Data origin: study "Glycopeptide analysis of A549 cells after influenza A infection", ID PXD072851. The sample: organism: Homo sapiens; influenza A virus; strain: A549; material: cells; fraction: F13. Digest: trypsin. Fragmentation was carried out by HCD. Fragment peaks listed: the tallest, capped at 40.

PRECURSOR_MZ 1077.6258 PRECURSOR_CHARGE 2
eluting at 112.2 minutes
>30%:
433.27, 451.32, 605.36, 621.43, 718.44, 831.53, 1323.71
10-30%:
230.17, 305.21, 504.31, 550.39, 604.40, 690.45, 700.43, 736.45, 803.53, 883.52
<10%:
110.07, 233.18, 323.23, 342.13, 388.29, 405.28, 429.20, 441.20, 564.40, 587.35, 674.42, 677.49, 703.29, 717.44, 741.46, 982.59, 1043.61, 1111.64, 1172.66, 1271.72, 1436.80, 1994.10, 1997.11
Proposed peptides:
* (tmtpro)-QATLIPDEVFDAVK(tmtpro): almost certain, 99%
Modified residues: a TMTpro tag on the N-terminus and a TMTpro tag on K14; Chemical formula: C86[13C]14H162N18[15N]4O29; Theoretical neutral mass: 2153.2229 Da; Cleavages seen: 12 of 13; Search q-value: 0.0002; Source protein: Leucine-rich repeat-containing protein 40 (LRRC40, Q9H9A6); Position in protein: 410-423; Observed mass: 2153.237 Da
Peak assignments:
451.32	y_1
550.39	y_2
621.43	y_3
736.45	y_4
883.52	y_5
982.59	y_6
1111.64	y_7
1323.71	y_9
1436.80	y_10
433.27	b_1
504.31	b_2
605.36	b_3
718.44	b_4
831.53	b_5
1043.61	b_7
1172.66	b_8
1271.72	b_9
604.40	y_3-17
587.35	b_3-18
700.43	b_4-18
405.28	a_1
690.45	a_4
803.53	a_5
342.13	int(PDE)
441.20	int(PDEV)
703.29	int(PDEVFD)
305.21	tag ion